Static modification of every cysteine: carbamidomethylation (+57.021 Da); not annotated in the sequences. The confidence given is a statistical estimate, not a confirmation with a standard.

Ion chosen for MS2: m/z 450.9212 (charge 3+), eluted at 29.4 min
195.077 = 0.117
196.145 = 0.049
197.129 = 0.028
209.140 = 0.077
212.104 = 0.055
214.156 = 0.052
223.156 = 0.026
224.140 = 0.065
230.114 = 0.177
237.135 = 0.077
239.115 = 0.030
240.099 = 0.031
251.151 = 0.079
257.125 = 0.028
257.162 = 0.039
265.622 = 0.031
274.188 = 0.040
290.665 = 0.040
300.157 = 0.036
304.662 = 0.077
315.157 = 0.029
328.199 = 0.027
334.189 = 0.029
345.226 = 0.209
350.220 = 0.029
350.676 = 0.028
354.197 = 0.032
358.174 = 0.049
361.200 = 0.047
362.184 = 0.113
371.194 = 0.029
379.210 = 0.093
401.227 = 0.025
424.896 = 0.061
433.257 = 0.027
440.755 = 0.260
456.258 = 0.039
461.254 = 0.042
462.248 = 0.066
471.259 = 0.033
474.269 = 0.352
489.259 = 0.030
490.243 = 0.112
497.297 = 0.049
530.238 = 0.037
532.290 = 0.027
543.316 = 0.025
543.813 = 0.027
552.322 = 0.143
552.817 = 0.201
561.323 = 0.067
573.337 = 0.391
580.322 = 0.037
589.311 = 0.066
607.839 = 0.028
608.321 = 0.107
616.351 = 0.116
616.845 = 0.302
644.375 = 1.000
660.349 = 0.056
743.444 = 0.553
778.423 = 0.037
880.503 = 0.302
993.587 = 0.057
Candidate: TQQLHVAVEAVR (prob. 99%)
Modified residues: none | Formula: C58H99N19O18 | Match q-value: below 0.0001 | Organism: Chaetomium thermophilum | Precursor neutral mass: 1349.742 Da | Order taken from the database: T1-Q2, V11-R12
Ion assignments: 274.188 y2+, 345.226 y3+, 474.269 y4+, 573.337 y5+, 644.375 y6+, 743.444 y7+, 880.503 y8+, 440.755 y8++, 993.587 y9+, 497.297 y9++, 561.323 y10++, 230.114 b2+, 358.174 b3+, 471.259 b4+, 608.321 b5+, 304.662 b5++, 354.197 b6++, 778.423 b7+, 257.162 y2-NH3+, 328.199 y3-NH3+, 456.258 y4-H2O+, 552.322 y10-H2O++, 552.817 y10-NH3++, 616.351 y11-H2O++, 616.845 y11-NH3++, 212.104 b2-H2O+, 580.322 a5+, 209.140 internal HV-CO, 223.156 internal LH-CO, 237.135 internal HV, 251.151 internal LH, 257.125 internal QQ, 300.157 internal AVE, 350.220 internal LHV, 371.194 internal AVEA, 379.210 internal QLH

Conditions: Biological source: Thermochaetoides thermophila. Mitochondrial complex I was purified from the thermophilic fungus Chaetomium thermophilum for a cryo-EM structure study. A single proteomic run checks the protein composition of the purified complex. Experimental condition: material: purified mitochondrial complex I. Proteins were subjected to digestion with trypsin. How were the spectra acquired? On Orbitrap Fusion Lumos, using HCD.